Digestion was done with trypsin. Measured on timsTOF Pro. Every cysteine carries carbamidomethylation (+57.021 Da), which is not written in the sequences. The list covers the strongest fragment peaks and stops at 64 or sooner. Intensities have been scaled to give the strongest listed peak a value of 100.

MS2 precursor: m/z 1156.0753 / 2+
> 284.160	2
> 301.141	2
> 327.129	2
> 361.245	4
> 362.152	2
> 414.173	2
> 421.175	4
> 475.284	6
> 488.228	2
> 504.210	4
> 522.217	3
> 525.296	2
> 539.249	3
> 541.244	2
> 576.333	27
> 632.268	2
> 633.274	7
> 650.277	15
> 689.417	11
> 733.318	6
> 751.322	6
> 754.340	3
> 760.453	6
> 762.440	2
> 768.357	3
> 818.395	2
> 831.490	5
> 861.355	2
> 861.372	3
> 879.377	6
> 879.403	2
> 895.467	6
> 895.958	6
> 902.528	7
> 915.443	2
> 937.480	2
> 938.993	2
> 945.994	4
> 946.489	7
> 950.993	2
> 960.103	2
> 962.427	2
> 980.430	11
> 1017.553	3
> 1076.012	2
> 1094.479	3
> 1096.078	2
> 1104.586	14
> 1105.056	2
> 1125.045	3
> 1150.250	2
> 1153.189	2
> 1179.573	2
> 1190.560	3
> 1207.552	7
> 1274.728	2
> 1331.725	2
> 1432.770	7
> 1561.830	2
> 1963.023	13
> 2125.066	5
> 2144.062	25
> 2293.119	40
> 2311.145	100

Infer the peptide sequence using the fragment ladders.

The precursor, m/z 1156.0753 with charge state 2+, has neutral mass 2310.136 Da.

Here is the y series, read from the C-terminus and starting from water plus a proton (19.018):
y? 361.245: +342.227 = residues left unassigned
y? 475.284: +114.039 = N
y? 576.333: +101.049 = T
y? 689.417: +113.084 = L/I
y? 760.453: +71.036 = A
y? 831.490: +71.037 = A
y? 902.528: +71.038 = A
y? 1017.553: +115.025 = D
y? 1104.586: +87.033 = S
y? 1331.725: +227.139 = a gap consistent with A + R, or L/I + N, or Q + V
y? 1432.770: +101.045 = T
y? 2125.066: +692.296 = residues left unassigned
Step from the final y ion to the whole peptide (MH+): 186.08 = a gap consistent with W, or A + D, or E + G

From the N-terminus, the b series, with one proton (1.007) as its origin:
b? 421.175: +420.168 = residues left unassigned
b? 522.217: +101.042 = T
b? 650.277: +128.060 = Q
b? 751.322: +101.045 = T
b? 879.377: +128.055 = Q
b? 980.430: +101.053 = T
b? 1094.479: +114.049 = a mass that would fit N, or G + G
b? 1207.552: +113.073 = L/I

From b 421.175, y 2125.066 and the neutral mass: 234.09 = a gap consistent with A + Y, or F + S

Reading, N- to C-terminus: {186.08}{234.09}TQTQT{114.049}LSDAAALTN{342.227} (unresolved stretches are given as masses). Read L as L or I.

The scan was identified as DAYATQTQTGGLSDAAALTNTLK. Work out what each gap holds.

186.08: DA, 186.064 by calculation
234.09: YA, 234.100 by calculation
114.049: GG, 114.043 by calculation
342.227: TLK, 342.227 by calculation
The whole peptide comes to 2310.134 Da, against 2310.136 measured.

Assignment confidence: 99%
Explained peaks:
- precursor, 2311.15
- y5, 576.33
- b6, 650.28
- y11, 1104.59
- y6, 689.42
- b9, 980.43
- b12, 1207.55
- y9, 902.53
- y15, 1432.77
- y19++ 13C, 946.49
- y7, 760.45
- b8, 879.38
- b7, 751.32
- y18++, 895.47
- y4, 475.28
- b7-H2O, 733.32
- y21, 2125.07
- y8, 831.49
- b4, 421.18
- y3, 361.25
- b5-H2O, 504.21
- y19++, 945.99
- b5, 522.22
- b11, 1094.48
- b8-H2O, 861.37
- y10, 1017.55
- b9-H2O, 962.43
- y14, 1331.73
- b6-H2O, 632.27
- y19-NH3++, 937.48